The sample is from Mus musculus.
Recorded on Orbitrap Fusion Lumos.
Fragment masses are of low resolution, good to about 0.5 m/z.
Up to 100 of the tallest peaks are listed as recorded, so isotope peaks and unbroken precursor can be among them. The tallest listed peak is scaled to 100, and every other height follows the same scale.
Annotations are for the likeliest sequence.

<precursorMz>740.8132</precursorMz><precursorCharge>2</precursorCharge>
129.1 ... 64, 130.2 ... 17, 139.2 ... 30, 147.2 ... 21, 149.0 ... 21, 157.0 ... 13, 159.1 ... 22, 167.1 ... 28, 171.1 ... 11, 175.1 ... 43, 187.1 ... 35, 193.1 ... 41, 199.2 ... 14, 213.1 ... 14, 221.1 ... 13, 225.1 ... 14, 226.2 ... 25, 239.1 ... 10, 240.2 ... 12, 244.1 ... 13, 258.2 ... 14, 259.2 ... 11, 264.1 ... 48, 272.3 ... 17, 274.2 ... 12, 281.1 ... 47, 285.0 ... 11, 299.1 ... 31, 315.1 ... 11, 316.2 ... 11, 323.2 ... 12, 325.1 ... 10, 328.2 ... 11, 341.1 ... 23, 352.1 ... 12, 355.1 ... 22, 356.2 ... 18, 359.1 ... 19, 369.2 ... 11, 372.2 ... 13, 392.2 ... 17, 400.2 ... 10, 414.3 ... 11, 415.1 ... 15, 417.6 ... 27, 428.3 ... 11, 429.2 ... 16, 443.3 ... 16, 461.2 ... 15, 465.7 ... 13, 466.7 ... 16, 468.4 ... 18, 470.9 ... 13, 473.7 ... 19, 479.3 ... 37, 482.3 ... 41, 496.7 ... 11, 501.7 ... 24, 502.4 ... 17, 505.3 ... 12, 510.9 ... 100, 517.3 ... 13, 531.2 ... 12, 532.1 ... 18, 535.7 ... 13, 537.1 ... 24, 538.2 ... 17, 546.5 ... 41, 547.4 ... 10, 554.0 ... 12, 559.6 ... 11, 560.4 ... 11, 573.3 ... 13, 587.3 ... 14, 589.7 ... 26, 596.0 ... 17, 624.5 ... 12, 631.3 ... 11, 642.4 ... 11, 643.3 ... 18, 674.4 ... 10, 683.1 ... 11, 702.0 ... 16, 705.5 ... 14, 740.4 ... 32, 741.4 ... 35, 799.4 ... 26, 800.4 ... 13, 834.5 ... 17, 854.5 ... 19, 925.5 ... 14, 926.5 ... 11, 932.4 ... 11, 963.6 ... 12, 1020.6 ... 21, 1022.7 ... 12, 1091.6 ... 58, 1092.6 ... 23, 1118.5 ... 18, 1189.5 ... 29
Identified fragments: [(193.1, "y2 +SS"), (674.4, "b6"), (932.4, "b8 +EE"), (1118.5, "b10 +EG"), (1189.5, "b11 +A"), (167.1, "b2-H3PO4"), (264.1, "b3-H3PO4"), (392.2, "b4-H3PO4"), (479.3, "b5-H3PO4"), (705.5, "b7-H3PO4"), (834.5, "b8-H3PO4"), (963.6, "b9-H3PO4"), (482.3, "b9-H3PO4^2+"), (1020.6, "b10-H3PO4"), (510.9, "b10-H3PO4^2+"), (1091.6, "b11-H3PO4"), (546.5, "b11-H3PO4^2+"), (1092.6, "b11-H3PO4 13C")]
Putative peptide: S[Phospho]PPKSPEEEGAVSS (confidence 0.90) or SPPKS[Phospho]PEEEGAVSS (confidence 0.05)
Modifications: phosphorylation on S1
Error: -0.8 ppm
Intensity explained: 28%
Backbone bonds with an ion: 5 of 13
Species: Mus musculus
Order taken from the database: S1-P6, E9-G10